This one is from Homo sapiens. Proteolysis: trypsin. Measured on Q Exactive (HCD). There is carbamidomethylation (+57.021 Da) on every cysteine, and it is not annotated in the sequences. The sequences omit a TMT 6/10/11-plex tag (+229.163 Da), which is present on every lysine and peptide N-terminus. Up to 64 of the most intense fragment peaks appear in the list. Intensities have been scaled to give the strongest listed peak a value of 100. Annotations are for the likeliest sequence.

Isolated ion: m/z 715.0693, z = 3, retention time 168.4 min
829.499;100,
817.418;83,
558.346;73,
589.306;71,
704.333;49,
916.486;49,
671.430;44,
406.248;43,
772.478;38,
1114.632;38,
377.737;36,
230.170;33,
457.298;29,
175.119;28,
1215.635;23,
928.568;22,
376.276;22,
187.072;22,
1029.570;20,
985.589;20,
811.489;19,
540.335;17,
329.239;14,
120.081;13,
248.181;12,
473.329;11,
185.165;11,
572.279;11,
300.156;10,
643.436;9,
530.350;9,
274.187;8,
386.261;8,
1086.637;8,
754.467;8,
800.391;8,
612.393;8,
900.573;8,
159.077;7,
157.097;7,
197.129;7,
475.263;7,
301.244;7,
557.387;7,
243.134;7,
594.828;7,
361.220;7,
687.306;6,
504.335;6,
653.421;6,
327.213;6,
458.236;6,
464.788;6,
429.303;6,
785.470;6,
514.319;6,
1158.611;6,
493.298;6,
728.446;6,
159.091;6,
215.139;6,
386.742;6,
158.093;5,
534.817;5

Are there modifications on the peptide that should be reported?
Modifications to report: none.

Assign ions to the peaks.
175.119 is y1 +R | 274.187 is y2 +V | 361.220 is y3 +S | 475.263 is y4 +N | 589.306 is y5 +N | 704.333 is y6 +D | 817.418 is y7 +L | 916.486 is y8 +V | 1029.570 is y9 +L | 1158.611 is y10 +E | 1215.635 is y11 +G | 329.239 is b1 +V | 386.261 is b2 +G | 457.298 is b3 +A | 558.346 is b4 +T | 671.430 is b5 +L | 772.478 is b6 +T | 829.499 is b7 +G | 928.568 is b8 +V | 985.589 is b9 +G | 1114.632 is b10 +E | 158.093 is y1-NH3 | 458.236 is y4-NH3 | 572.279 is y5-NH3 | 687.306 is y6-NH3 | 800.391 is y7-NH3 | 540.335 is b4-H2O | 653.421 is b5-H2O | 754.467 is b6-H2O | 811.489 is b7-H2O | 301.244 is a1 | 429.303 is a3 | 530.350 is a4 | 643.436 is a5 | 900.573 is a8 | 1086.637 is a10 | 157.097 is int GV | 159.077 is int TG | 187.072 is int GE | 197.129 is int TL-H2O | 215.139 is int TL | 243.134 is int EL | 300.156 is int GEL | 230.170 is tag ion

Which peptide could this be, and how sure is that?
VGATLTGVGELVLDNNSVR (99%)

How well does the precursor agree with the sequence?
Since the calculated m/z is 715.0689, the error works out to +0.6 ppm.